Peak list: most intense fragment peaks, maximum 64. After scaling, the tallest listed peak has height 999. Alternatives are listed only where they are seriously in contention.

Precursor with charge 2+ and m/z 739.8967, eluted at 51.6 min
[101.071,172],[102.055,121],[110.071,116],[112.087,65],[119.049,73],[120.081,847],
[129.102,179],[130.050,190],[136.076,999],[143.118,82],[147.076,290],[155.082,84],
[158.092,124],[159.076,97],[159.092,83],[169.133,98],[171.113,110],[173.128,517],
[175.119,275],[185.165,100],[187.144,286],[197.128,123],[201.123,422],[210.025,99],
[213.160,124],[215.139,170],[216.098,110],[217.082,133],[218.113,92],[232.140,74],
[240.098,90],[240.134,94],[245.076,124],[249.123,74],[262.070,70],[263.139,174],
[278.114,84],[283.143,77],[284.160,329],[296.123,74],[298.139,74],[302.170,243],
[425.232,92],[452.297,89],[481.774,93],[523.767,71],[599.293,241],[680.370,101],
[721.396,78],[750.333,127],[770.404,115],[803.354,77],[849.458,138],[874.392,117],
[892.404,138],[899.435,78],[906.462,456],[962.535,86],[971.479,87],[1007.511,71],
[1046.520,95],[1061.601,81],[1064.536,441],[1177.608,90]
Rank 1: SLTIGTPEALYGTR
How sure: 0.99
Modified residues: none
Calculated monoisotopic mass: 1477.7777 Da
Matched intensity: 42%
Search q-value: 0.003
Source protein: Amidophosphoribosyltransferase (purF, Q55038)
Species: Synechococcus elongatus
Order taken from the database: S1-L2, P7-E8, A9-T13
Annotated peaks: Imm-Y 136.076; a2 173.128; y8 906.462; y10 1064.536; b2 201.123; b3-H2O 284.160; y1 175.119; b3 302.170; y1-NH3 158.092; Imm-E 102.055; y6 680.370; y10-H2O 1046.520; y11 1177.608; internal PEA 298.139; y10-H2O^2 523.767; y9 1007.511; Imm-R-NH3 112.087

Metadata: Sample origin: Synechococcus elongatus PCC 7942 = FACHB-805. Experimental condition: strain: PCC 7942; material: isolated thylakoid membranes; genotype: wild type; medium: BG11; treatment: growth light (40 µmol photons m-2 s-1); time: 14 days. The sample was digested using trypsin. Spectra were acquired on Q Exactive.